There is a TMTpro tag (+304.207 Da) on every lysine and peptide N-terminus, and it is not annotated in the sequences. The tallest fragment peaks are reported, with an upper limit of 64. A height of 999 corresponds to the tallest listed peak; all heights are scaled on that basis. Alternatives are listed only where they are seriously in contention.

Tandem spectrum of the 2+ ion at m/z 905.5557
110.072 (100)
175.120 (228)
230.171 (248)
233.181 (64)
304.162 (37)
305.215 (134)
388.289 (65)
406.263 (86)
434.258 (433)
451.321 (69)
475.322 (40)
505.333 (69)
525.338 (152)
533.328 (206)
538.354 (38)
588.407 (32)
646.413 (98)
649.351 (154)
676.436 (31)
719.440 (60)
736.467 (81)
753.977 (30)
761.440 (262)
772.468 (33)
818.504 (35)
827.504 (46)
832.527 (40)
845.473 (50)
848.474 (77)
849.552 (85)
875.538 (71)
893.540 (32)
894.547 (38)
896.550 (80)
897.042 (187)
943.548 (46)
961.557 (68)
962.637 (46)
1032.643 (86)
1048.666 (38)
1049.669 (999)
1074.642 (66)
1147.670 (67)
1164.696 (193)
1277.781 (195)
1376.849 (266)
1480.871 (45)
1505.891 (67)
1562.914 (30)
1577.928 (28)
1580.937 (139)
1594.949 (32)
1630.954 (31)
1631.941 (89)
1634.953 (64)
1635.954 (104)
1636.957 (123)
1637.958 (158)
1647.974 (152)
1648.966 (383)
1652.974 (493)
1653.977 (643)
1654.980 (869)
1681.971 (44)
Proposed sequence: EVIDSIIKER - 0.99
Molecular formula: C68[13C]14H142N16[15N]4O24 | Calculated monoisotopic mass: 1809.0857 Da | Error: +6.2 ppm | Explained intensity: 49% | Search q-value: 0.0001 | Source protein: Histidine ammonia-lyase (Hal, P35492) | Protein's organism: Mus musculus
Fragment assignments: y6 (1049.669) | b1 (434.258) | y9 (1376.849) | b4 (761.440) | y1 (175.120) | b2 (533.328) | y8 (1277.781) | y7 (1164.696) | parent-NH3^2+ (897.042) | y6^2+ (525.338) | tag ion (305.215) | b3 (646.413) | a1 (406.263) | y6-NH3 (1032.643) | y4 (849.552) | y3 (736.467) | parent-H2O^2+ (896.550) | b5 (848.474) | a2 (505.333) | b6 (961.557) | y7-NH3 (1147.670) | b7 (1074.642) | y3-NH3 (719.440) | y5 (962.637) | b6-H2O (943.548) | y4-NH3 (832.527) | y2 (304.162) | b9^2+ (818.504) | b8^2+ (753.977)

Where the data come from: Organism(s): Mus musculus. The sample: run type: fraction series; material: liver; fraction: 48. Protease for the digest: trypsin. Run on Orbitrap Exploris 480, fragmented with HCD.